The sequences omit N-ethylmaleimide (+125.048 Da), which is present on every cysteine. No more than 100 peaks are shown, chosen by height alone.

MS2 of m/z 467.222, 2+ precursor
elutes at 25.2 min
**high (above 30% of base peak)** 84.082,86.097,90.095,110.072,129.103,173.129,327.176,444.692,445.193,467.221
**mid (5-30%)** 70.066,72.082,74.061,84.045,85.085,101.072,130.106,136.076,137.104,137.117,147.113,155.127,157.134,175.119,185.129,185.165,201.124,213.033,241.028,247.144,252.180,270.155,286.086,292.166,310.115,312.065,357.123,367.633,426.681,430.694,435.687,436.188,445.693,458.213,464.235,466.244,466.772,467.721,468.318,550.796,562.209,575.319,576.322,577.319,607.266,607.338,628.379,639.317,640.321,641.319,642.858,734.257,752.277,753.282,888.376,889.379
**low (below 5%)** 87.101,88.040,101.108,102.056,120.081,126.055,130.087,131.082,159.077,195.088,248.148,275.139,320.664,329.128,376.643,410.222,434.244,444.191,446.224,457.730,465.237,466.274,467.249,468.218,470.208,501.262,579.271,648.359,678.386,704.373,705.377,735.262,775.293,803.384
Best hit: CGAIHGDK[+8.0142] (prob. 99%)
Modifications: a heavy SILAC label on K8
Explained intensity: 32%
Backbone bonds with an ion: 7 of 7
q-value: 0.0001
Order not shown by the fragments: none
Fragment annotation: immonium L/I at 86.097; precursor++ at 467.221; immonium H at 110.072; y3 at 327.176; y1-H2O at 137.117; y1 at 155.127; y4 at 464.235; precursor++ M+1 at 467.721; b3 at 357.123; y5 at 577.319; b2 at 286.086; internal HGD at 310.115; precursor-H2O++ at 458.213; b5 at 607.266; y2 at 270.155; precursor++ M+2 at 468.218; immonium L/I M+1 at 87.101; y6 at 648.359; a5 at 579.271; y7 at 705.377; a3 at 329.128; y4-H2O at 446.224; immonium D at 88.040; y4 M+1 at 465.237; b4 at 470.208

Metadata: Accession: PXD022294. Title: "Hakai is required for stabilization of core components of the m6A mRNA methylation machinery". Species sampled: Drosophila melanogaster. Conditions of this sample: strain: S2R+; material: cells; silac mix: Hakai knockdown (heavy) vs lacZ control knockdown (light), forward. Digestion enzyme: trypsin. Recorded with HCD fragmentation (instrument: Q Exactive Plus).